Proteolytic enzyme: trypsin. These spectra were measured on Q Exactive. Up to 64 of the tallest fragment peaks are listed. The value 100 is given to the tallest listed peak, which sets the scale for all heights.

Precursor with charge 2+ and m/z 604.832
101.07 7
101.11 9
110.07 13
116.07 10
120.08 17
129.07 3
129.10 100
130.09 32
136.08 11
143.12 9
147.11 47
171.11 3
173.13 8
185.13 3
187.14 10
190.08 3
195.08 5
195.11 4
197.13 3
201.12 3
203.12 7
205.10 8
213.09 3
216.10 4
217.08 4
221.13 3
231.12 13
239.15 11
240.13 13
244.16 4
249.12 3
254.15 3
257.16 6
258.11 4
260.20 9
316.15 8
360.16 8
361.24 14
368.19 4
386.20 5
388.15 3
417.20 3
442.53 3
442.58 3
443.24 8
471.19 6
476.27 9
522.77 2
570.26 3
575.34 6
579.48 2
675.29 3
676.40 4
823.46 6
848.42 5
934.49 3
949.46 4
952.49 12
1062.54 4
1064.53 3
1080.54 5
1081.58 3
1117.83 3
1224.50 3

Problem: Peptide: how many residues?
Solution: Length: 10 residues.

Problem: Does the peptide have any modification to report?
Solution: No reportable modification.

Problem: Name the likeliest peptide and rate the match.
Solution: KQEFTVDTIK
Posterior probability: 99%

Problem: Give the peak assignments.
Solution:
129.10 y1-H2O+
147.11 y1+
130.09 y1-NH3+
120.08 Imm-F
361.24 y3+
240.13 b2-NH3+
952.49 y8+
239.15 b2-H2O+
476.27 y4+
260.20 y2+
101.11 a1+
173.13 int(TV-CO)
316.15 int(TVD)
101.07 Imm-Q
823.46 y7+
575.34 y5+
257.16 b2+
386.20 b3+
1080.54 y9+
848.42 b7+
368.19 b3-H2O+
949.46 b8+
1062.54 b9+
258.11 int(QE)
676.40 y6+
217.08 int(DT)
249.12 int(FT)
201.12 int(TV)
221.13 int(FT-CO)
417.20 int(TVDT)
934.49 y8-H2O+
522.77 b9-H2O++

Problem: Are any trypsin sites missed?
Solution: Yes: after K1 (1 in all).

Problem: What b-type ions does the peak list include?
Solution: b2, b3, b7, b8 and b9.

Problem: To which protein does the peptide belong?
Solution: Uncharacterized protein (FUT82_00265, A0AAE6IRW9, Treponema phagedenis), residues 209 to 218; number of other genes with the same peptide: 1.

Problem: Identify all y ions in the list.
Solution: y1, y2, y3, y4, y5, y6, y7, y8 and y9.